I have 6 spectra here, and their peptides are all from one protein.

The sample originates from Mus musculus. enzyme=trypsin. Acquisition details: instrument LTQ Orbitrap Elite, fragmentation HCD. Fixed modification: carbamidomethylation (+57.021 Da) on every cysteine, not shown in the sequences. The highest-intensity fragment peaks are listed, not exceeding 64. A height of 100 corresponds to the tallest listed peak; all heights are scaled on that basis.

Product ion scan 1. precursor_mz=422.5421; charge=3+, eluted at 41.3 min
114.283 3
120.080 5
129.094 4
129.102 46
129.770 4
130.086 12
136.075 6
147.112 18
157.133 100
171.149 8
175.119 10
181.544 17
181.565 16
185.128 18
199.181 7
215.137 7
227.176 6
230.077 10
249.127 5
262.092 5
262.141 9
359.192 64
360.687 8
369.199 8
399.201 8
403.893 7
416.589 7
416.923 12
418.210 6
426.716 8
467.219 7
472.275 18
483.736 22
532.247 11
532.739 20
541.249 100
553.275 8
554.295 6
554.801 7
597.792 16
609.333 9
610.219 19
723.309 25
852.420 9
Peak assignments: 147.112 is y1 +K, 262.141 is y2 +D, 359.192 is y3 +P, 472.275 is y4 +L, 609.333 is y5 +H, 369.199 is y6 2+ +Q, 852.420 is y7 +D, 426.716 is y7 2+, 483.736 is y8 2+ +N, 541.249 is y9 2+ +D, 597.792 is y10 2+ +L, 185.128 is b2 +AL, 129.102 is y1-H2O, 130.086 is y1-NH3, 360.687 is y6-NH3 2+, 532.247 is y9-H2O 2+, 532.739 is y9-NH3 2+, 157.133 is a2, 230.077 is internal DN
Suggested sequence: ALDNDQHLPDK
Posterior probability: 0.99
Next best: nothing close

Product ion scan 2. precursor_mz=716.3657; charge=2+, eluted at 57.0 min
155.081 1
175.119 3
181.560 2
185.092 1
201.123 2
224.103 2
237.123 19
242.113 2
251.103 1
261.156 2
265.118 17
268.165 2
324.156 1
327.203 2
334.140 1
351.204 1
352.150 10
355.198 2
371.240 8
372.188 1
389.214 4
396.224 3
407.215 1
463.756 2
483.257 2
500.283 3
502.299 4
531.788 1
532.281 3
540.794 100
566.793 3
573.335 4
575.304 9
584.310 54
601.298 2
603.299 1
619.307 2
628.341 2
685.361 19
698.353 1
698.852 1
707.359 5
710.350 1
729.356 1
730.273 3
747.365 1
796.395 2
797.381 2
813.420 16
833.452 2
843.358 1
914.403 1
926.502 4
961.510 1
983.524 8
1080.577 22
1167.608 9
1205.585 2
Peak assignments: 175.119 is y1 +R, 371.240 is y3 +PV, 500.283 is y4 +E, 628.341 is y5 +Q, 685.361 is y6 +G, 813.420 is y7 +Q, 407.215 is y7 2+, 926.502 is y8 +L, 463.756 is y8 2+, 983.524 is y9 +G, 1080.577 is y10 +P, 540.794 is y10 2+, 1167.608 is y11 +S, 584.310 is y11 2+, 265.118 is b2 +TY, 352.150 is b3 +S, 619.307 is b6 +PGL, 747.365 is b7 +Q, 483.257 is y4-NH3, 796.395 is y7-NH3, 531.788 is y10-H2O 2+, 532.281 is y10-NH3 2+, 575.304 is y11-H2O 2+, 334.140 is b3-H2O, 601.298 is b6-H2O, 729.356 is b7-H2O, 237.123 is a2, 324.156 is a3, 707.359 is prec-H2O 2+, 155.081 is internal PG, 185.092 is internal SP, 224.103 is internal SPG-H2O, 242.113 is internal SPG, 251.103 is internal YS, 268.165 is internal PGL, 355.198 is internal SPGL, 396.224 is internal PGLQ
Suggested sequence: TYSPGLQGQEPVR
Posterior probability: 0.99
Next best: nothing close
Likely also present: EVDEQM(ox)LAIQNK, charge 2, m/z 717.35; its peaks: 261.156 is y2, 389.214 is y3, 502.299 is y4, 573.335 is y5, 833.452 is y7, 961.510 is y8, 1205.585 is y10

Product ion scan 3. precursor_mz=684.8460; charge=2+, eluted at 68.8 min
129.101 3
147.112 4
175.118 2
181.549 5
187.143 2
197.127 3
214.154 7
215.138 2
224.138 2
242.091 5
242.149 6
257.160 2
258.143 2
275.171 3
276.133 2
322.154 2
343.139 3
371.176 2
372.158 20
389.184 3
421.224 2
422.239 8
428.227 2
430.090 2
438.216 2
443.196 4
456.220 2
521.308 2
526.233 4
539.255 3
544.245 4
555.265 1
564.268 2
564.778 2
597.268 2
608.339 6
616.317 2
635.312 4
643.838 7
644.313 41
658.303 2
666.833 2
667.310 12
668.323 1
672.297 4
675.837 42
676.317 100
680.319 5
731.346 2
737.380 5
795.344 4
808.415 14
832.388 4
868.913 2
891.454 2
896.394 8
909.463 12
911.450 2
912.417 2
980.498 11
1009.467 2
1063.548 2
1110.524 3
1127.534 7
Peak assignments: 147.112 is y1 +K, 275.171 is y2 +Q, 422.239 is y3 +F, 521.308 is y4 +V, 608.339 is y5 +S, 737.380 is y6 +E, 808.415 is y7 +A, 909.463 is y8 +T, 980.498 is y9 +A, 1127.534 is y10 +M(ox), 564.268 is y10 2+, 242.149 is b2 +QL, 389.184 is b3 +M(ox), 129.101 is y1-H2O, 257.160 is y2-H2O, 258.143 is y2-NH3, 891.454 is y8-H2O, 555.265 is y10-H2O 2+, 224.138 is b2-H2O, 371.176 is b3-H2O, 372.158 is b3-NH3, 443.196 is b4-NH3, 544.245 is b5-NH3, 214.154 is a2, 675.837 is prec-H2O 2+
Suggested sequence: QLM(ox)ATAESVFQK
Posterior probability: 0.99
Next best: nothing close

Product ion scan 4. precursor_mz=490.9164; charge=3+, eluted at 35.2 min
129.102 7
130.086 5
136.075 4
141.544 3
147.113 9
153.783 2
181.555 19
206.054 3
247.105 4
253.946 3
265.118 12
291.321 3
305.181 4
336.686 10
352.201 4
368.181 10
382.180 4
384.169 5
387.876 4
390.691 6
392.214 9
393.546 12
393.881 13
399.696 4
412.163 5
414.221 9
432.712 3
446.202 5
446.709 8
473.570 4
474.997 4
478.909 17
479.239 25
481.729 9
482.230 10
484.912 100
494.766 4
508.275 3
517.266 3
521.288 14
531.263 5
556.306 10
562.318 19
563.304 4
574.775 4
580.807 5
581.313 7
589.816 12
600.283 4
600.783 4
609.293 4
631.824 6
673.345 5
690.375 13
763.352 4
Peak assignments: 147.113 is y1 +K, 305.181 is y3 +SA, 392.214 is y4 +S, 562.318 is y6 +AV, 690.375 is y7 +Q, 414.221 is y8 2+ +H, 521.288 is y10 2+ +TL, 589.816 is y11 2+ +H, 393.546 is y11 3+, 129.102 is y1-H2O, 130.086 is y1-NH3, 673.345 is y7-NH3, 336.686 is y7-H2O 2+, 580.807 is y11-H2O 2+, 412.163 is b3-H2O, 763.352 is b6-H2O, 382.180 is b6-H2O 2+, 481.729 is b8-H2O 2+, 531.263 is b9-H2O 2+, 574.775 is b10-H2O 2+, 265.118 is a2, 484.912 is prec-H2O 3+, 136.075 is immonium Y, 393.881 is y11 3+ isotope, 482.230 is b8-H2O 2+ isotope, 581.313 is y11-H2O 2+ isotope
Suggested sequence: EYHTLHQAVSSAK
Posterior probability: 0.99
Next best: nothing close

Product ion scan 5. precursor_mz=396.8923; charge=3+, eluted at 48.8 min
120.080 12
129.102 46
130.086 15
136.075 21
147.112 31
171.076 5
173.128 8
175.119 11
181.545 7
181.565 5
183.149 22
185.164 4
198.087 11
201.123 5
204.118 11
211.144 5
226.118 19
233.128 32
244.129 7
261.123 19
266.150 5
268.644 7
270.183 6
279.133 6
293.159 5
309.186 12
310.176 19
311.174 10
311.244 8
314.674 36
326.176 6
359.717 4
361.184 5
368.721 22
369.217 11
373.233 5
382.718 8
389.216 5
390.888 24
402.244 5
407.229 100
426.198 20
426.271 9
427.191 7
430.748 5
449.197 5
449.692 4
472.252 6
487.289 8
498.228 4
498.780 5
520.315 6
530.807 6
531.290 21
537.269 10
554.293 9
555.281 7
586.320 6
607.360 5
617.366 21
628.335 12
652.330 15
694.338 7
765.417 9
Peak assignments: 147.112 is y1 +K, 310.176 is y2 +Y, 407.229 is y3 +P, 204.118 is y3 2+, 520.315 is y4 +I, 617.366 is y5 +P, 309.186 is y5 2+, 373.233 is y6 2+ +K, 430.748 is y7 2+ +D, 487.289 is y8 2+ +L, 530.807 is y9 2+ +S, 129.102 is y1-H2O, 130.086 is y1-NH3, 389.216 is y3-H2O, 198.087 is b2-H2O, 311.174 is b3-H2O, 426.198 is b4-H2O, 554.293 is b5-H2O, 555.281 is b5-NH3, 652.330 is b6-NH3, 326.176 is b6-H2O 2+, 765.417 is b7-NH3, 382.718 is b7-H2O 2+, 390.888 is prec-H2O 3+, 173.128 is internal SL-CO, 183.149 is internal PI-CO, 201.123 is internal SL, 211.144 is internal PI, 233.128 is internal PY-CO, 244.129 is internal DK, 261.123 is internal PY, 136.075 is immonium Y
Suggested sequence: QSLDKPIPYK
Posterior probability: 0.99
Next best: nothing close

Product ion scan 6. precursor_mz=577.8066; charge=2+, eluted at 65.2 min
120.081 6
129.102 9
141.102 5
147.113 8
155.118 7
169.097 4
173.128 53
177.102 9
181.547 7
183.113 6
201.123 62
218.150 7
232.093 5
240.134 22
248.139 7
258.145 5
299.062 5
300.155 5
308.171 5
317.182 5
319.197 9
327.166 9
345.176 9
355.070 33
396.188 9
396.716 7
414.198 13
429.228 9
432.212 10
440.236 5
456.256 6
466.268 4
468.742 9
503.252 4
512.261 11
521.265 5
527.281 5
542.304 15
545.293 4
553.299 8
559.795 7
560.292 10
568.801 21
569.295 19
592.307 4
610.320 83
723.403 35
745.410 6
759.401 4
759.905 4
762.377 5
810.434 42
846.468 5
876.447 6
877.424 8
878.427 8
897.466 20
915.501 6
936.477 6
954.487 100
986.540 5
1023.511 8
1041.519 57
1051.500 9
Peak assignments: 147.113 is y1 +K, 218.150 is y2 +A, 319.197 is y3 +T, 466.268 is y4 +F, 553.299 is y5 +S, 610.320 is y6 +G, 723.403 is y7 +L, 810.434 is y8 +S, 897.466 is y9 +S, 954.487 is y10 +G, 1041.519 is y11 +S, 521.265 is y11 2+, 201.123 is b2 +LS, 258.145 is b3 +G, 345.176 is b4 +S, 432.212 is b5 +S, 545.293 is b6 +L, 129.102 is y1-H2O, 592.307 is y6-H2O, 396.716 is y8-H2O 2+, 440.236 is y9-H2O 2+, 936.477 is y10-H2O, 468.742 is y10-H2O 2+, 1023.511 is y11-H2O, 512.261 is y11-H2O 2+, 183.113 is b2-H2O, 240.134 is b3-H2O, 327.166 is b4-H2O, 414.198 is b5-H2O, 527.281 is b6-H2O, 173.128 is a2, 317.182 is a4, 568.801 is prec-H2O 2+, 569.295 is prec-NH3 2+, 232.093 is internal SGS, 120.081 is immonium F
Suggested sequence: LSGSSLGSFTAK
Posterior probability: 0.99
Next best: nothing close

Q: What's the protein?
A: E3 ubiquitin-protein ligase RNF213 (Rnf213, E9Q555).